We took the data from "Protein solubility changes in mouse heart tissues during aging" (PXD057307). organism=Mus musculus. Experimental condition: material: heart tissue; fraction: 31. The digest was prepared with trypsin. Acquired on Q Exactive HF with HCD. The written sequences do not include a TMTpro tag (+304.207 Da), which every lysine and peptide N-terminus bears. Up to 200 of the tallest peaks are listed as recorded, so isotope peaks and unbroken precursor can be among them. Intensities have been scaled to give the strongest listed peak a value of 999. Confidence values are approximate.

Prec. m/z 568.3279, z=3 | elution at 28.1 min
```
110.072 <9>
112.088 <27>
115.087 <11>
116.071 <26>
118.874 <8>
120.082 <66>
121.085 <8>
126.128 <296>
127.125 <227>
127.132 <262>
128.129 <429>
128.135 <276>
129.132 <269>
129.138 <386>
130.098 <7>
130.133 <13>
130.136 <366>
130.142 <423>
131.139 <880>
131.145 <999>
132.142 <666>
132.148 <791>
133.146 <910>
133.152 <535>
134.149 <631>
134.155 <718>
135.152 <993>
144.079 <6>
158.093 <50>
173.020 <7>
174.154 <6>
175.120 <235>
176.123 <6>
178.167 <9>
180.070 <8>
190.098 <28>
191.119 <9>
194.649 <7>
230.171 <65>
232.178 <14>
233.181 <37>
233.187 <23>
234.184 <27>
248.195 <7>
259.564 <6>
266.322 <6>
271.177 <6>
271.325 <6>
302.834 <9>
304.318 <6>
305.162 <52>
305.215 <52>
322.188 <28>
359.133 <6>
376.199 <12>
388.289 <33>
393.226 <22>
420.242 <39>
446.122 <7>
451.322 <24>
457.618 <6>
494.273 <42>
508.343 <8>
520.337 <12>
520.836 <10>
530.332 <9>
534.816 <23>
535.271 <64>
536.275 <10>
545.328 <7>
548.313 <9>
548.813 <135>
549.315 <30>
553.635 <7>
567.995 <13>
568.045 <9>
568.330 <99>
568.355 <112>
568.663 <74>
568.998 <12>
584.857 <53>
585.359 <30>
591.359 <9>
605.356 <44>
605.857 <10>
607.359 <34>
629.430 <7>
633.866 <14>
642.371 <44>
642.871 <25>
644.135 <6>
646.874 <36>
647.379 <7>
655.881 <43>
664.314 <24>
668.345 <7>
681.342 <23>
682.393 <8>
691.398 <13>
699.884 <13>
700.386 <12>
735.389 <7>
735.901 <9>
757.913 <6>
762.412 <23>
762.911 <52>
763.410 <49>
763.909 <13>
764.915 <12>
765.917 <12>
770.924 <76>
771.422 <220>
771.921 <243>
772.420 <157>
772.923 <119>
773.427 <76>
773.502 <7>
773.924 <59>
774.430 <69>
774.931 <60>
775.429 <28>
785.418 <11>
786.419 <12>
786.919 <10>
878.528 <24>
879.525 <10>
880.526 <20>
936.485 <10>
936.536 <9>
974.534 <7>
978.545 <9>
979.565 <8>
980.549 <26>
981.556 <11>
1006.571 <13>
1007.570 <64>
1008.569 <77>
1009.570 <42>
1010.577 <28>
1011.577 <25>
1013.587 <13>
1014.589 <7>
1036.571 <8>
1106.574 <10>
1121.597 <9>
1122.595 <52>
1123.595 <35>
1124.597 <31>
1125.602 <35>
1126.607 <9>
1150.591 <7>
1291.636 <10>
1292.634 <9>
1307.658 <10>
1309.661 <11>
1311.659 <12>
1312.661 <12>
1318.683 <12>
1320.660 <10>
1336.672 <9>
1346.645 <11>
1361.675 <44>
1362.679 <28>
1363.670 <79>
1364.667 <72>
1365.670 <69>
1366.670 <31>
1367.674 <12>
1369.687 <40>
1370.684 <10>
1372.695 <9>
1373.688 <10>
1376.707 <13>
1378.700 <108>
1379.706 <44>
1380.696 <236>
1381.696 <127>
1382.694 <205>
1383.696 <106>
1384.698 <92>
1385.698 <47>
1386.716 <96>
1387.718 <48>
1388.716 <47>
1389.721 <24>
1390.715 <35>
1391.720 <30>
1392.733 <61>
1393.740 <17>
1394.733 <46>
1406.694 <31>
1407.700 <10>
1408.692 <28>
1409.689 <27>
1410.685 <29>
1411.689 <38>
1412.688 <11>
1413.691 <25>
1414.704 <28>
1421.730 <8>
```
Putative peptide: DDEKLTAFR
Confidence: confident
Other candidates: none
Modifications: only the fixed ones
Formula: C63[13C]14H125N15[15N]4O23
Calculated monoisotopic mass: 1701.9547 Da
Precursor error: +4.2 ppm
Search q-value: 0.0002
Taxon: Mus musculus
Precursor neutral mass: 1701.962 Da
Ion assignments: immonium R-NH3 112.088, immonium F 120.082, immonium F isotope 121.085, reporter 126.128, reporter 127.125, reporter 127.132, reporter 128.129, reporter 128.135, reporter 129.132, reporter 129.138, reporter 130.133, reporter 130.136, reporter 130.142, reporter 131.139, reporter 131.145, reporter 132.142, reporter 132.148, reporter 133.146, reporter 133.152, reporter 134.149, reporter 134.155, reporter 135.152, y1-NH3 158.093, y1 175.120, y1 isotope 176.123, y2-NH3 305.162, intact tag 305.215, y2 322.188, y3-NH3 376.199, y3 393.226, b1 420.242, y4 494.273, y6++ 520.337, y6++ isotope 520.836, b2 535.271, b2 isotope 536.275, b4++ 548.813, b4++ isotope 549.315, p+++ 568.330, p+++ isotope 568.663, p+++ 2nd isotope 568.998, y7++ 584.857, y7++ isotope 585.359, b5++ 605.356, b5++ isotope 605.857, y5 607.359, y8++ 642.371, y8++ isotope 642.871, b6-H2O++ 646.874, b6-H2O++ isotope 647.379, b6++ 655.881, b3 664.314, b7-H2O++ 682.393, b7++ 691.398